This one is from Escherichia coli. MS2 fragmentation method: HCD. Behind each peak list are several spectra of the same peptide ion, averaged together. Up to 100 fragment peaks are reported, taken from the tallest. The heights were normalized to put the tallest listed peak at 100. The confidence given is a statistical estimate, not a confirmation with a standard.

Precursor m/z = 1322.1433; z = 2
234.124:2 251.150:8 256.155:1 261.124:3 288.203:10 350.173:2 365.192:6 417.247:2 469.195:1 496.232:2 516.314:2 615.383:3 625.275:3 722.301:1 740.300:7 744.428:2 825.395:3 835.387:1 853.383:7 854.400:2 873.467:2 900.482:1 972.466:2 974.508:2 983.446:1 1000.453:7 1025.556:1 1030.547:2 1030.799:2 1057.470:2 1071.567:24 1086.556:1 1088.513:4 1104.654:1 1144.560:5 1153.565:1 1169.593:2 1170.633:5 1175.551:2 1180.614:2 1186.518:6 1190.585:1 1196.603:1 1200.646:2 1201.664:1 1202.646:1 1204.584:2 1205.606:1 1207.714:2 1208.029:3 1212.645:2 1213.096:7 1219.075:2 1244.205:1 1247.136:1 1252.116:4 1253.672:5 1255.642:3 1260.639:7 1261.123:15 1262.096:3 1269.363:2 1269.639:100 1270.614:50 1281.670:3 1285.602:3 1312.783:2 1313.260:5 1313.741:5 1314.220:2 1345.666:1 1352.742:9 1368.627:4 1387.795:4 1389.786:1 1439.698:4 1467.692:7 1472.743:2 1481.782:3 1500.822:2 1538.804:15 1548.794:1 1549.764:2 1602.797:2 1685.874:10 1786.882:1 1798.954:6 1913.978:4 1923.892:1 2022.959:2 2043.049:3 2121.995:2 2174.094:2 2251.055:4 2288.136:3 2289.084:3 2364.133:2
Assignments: 251.15: b2 +LH, 365.19: b3 +N, 496.23: b4 +M, 625.28: b5 +E, 740.30: b6 +D, 853.38: b7 +L, 1000.45: b8 +F, 1057.47: b9 +G, 1186.52: b10 +E, 825.40: a7, 972.47: a8, 854.40: b7 M+1
Proposed peptide: LHNMEDLFGEVMVPTEEVVEIRG
Reliability: high
Lower-ranked matches: -
Modified residues: none | Formula: C115H183N29O38S2 | Intensity explained: 11% | Bonds covered: 9 of 22 | Source protein: Transcription termination/antitermination protein NusG (nusG, P0AFG0) | Location: 32-54 | Taxon: Escherichia coli | Residues the ladder does not order: L1-H2, V11-G23